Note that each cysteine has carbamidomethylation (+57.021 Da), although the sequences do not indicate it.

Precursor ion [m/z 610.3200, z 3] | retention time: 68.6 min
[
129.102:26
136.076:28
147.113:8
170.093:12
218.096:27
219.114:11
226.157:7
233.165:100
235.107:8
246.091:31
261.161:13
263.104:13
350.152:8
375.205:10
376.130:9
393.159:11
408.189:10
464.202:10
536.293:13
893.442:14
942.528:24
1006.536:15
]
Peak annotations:
* 147.113 = y1 +K
* 408.189 = y3 +NM[+15.9949]
* 536.293 = y4 +K
* 893.442 = y7 +DEL
* 1006.536 = y8 +L
* 261.161 = b2 +FI
* 375.205 = b3 +N
* 129.102 = y1-H2O
* 942.528 = y8-CH4SO
* 233.165 = a2
* 218.096 = NM-CO internal
* 219.114 = FA internal
* 246.091 = NM internal
* 350.152 = MFA internal
* 393.159 = NMF internal
Rank 1: FINMFAVLDELKNM[+15.9949]K (0.99)
Modifications: oxidation on M14
Mass error: +6.5 ppm
Explained intensity: 79%
Backbone bonds with an ion: 7 of 14
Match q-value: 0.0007
Neutral mass: 1827.938 Da

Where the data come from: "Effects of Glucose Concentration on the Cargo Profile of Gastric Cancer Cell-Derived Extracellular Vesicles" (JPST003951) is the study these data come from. Taxon: Mus musculus. The peptides result from digestion with trypsin. Run on Q Exactive.